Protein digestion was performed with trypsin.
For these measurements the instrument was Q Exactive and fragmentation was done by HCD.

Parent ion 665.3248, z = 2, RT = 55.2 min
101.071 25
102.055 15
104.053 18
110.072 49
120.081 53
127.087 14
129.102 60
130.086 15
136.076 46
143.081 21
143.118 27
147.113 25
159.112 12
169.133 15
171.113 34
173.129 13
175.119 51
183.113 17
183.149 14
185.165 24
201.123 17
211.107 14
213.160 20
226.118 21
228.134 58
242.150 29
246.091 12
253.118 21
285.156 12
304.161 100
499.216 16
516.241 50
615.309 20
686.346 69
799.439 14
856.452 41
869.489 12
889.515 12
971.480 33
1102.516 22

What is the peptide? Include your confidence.
INMDGIAVPDER (confidence 0.99)

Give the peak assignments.
175.119 (y1), 304.161 (y2), 516.241 (y4), 615.309 (y5), 686.346 (y6), 856.452 (y8), 971.480 (y9), 1102.516 (y10), 228.134 (b2), 499.216 (y4-NH3), 211.107 (b2-NH3), 143.118 (int(GI-CO)), 171.113 (int(GI)), 242.150 (int(GIA)), 246.091 (int(NM)), 102.055 (E immonium), 104.053 (M immonium)